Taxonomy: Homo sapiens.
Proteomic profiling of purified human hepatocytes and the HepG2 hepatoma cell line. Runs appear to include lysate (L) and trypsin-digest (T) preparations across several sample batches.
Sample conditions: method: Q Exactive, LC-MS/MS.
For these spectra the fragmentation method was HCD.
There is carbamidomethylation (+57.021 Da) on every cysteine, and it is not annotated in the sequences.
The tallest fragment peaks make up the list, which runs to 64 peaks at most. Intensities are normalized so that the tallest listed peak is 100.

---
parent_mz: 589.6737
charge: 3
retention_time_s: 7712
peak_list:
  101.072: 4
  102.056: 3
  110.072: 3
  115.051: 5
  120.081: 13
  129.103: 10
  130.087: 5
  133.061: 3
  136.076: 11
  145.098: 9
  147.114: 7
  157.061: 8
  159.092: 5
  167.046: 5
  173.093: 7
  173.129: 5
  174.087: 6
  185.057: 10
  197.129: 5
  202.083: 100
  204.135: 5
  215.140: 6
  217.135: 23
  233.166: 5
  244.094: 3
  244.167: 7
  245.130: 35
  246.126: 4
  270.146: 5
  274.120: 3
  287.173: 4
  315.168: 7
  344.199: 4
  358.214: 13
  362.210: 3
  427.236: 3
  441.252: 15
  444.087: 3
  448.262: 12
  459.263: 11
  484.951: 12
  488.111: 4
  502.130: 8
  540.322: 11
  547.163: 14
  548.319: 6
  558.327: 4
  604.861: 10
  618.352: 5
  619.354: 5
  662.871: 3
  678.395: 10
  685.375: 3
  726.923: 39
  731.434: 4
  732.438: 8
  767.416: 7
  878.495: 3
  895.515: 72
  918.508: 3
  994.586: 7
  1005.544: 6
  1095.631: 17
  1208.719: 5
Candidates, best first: {"SNIPFITVPLSRTHGK": 0.99}
Precursor error: +8.7 ppm; Protein: Delta-1-pyrroline-5-carboxylate synthase (ALDH18A1, P54886); Observed mass: 1765.999 Da
Peak assignments: {"immonium H": 110.072, "immonium F": 120.081, "y1-H2O": 129.103, "y1-NH3": 130.087, "y1": 147.114, "a2": 174.087, "b2-NH3": 185.057, "int VP": 197.129, "b2": 202.083, "y2": 204.135, "int IT": 215.140, "int PF-CO": 217.135, "int PF": 245.130, "a3": 287.173, "b3": 315.168, "int FIT-H2O": 344.199, "int IPF": 358.214, "int FIT": 362.210, "y8++": 448.262, "int PFIT": 459.263, "y13+++": 484.951, "y10++": 548.319, "y11++": 604.861, "y12++": 678.395, "y6": 685.375, "y13++": 726.923, "y8-NH3": 878.495, "y8": 895.515, "y9": 994.586, "y10": 1095.631, "y11": 1208.719}